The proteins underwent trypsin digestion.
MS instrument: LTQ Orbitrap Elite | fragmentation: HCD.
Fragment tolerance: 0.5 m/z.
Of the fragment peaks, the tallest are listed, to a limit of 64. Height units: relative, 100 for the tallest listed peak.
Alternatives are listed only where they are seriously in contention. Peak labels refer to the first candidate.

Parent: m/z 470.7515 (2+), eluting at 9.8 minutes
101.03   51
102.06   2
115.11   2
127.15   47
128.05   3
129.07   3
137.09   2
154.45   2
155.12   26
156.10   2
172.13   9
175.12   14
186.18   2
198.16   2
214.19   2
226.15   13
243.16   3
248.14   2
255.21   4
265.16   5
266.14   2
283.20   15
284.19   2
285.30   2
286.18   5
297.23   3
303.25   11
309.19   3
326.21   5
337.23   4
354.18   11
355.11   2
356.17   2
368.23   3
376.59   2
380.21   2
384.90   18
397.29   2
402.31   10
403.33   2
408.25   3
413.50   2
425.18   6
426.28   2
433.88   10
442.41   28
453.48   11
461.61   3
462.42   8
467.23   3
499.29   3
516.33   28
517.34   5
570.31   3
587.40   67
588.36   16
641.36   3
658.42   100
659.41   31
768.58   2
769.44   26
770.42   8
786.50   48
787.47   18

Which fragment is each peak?
127.15 = a2, 137.09 = b2-H2O, 155.12 = b2, 175.12 = y1, 255.21 = a3, 265.16 = b3-H2O, 283.20 = b3, 285.30 = y2-H2O, 286.18 = y2-NH3, 303.25 = y2, 326.21 = a4, 337.23 = b4-NH3, 354.18 = b4, 355.11 = b4 iso1, 402.31 = y3, 403.33 = y3 iso1, 408.25 = b5-NH3, 425.18 = b5, 426.28 = b5 iso1, 442.41 = y8 2+, 499.29 = y4-NH3, 516.33 = y4, 517.34 = y4 iso1, 570.31 = y5-NH3, 587.40 = y5, 588.36 = y5 iso1, 641.36 = y6-NH3, 658.42 = y6, 659.41 = y6 iso1, 769.44 = y7-NH3, 770.42 = y7-NH3 iso1, 786.50 = y7, 787.47 = y7 iso1

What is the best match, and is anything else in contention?
GPQAANVQR - 99%